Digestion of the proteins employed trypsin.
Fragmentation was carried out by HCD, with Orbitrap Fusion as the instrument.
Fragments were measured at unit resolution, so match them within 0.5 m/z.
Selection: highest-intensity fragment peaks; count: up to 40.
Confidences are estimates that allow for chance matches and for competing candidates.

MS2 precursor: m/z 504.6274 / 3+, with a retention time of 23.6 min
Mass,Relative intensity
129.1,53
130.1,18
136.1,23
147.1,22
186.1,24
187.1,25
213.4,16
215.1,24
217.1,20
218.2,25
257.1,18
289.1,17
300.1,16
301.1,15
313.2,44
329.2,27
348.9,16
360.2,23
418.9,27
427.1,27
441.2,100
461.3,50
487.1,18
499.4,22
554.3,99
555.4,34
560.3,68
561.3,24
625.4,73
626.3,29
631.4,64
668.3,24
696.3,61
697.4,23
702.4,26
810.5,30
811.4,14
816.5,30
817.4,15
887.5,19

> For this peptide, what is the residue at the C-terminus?
Lysine, written K.

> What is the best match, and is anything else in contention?
RGLNLAANAAVTAAAK
P(correct): 0.99

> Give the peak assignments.
129.1 a1 or y1-H2O, 147.1 y1, 186.1 a2, 218.2 y2, 289.1 y3, 313.2 b6++, 348.9 b7++, 360.2 y4, 441.2 b4 or b9++, 461.3 y5, 554.3 b5, 555.4 b5 M+1, 560.3 y6, 561.3 y6 M+1, 625.4 b6, 626.3 b6 M+1, 631.4 y7, 696.3 b7, 697.4 b7 M+1, 702.4 y8, 810.5 b8, 811.4 b8 M+1, 816.5 y9, 817.4 y9 M+1, 887.5 y10